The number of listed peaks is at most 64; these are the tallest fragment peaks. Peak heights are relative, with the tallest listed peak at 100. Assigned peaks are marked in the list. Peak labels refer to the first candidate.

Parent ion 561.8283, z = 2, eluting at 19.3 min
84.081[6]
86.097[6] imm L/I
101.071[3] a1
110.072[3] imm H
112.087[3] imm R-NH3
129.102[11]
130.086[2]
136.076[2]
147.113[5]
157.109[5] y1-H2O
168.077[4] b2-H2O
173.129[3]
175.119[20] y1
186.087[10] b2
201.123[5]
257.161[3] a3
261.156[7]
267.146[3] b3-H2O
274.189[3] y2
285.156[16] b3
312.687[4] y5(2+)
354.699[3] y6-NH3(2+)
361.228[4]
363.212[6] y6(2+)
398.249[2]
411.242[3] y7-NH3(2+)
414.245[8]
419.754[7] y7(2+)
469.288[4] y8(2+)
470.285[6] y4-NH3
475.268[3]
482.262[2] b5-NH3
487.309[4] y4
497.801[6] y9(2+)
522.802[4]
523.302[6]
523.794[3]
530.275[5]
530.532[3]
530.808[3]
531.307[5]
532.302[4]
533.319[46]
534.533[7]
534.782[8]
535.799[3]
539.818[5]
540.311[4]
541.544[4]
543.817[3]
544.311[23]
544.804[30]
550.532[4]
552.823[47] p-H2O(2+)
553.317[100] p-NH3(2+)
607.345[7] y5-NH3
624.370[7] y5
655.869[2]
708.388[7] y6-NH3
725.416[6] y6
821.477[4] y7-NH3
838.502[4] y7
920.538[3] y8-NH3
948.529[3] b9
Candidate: QGVLTHGRVR - 99%
PTMs: none; Monoisotopic mass: 1121.6418 Da; Precursor mass error: +0.2 ppm; Observed mass: 1121.642 Da

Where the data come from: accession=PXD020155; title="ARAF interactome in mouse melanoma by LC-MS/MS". The sample was sourced from Mus musculus. Recorded for this sample: strain: NRAS-mutated mouse melanoma cells; material: cultured melanoma cells; medium: HAM F-12 with 10% fetal bovine serum; extract: anti-ARAF immunoprecipitation, on-bead tryptic digest. The digest was prepared with trypsin. Fragmentation by HCD; spectra measured on Q Exactive HF-X.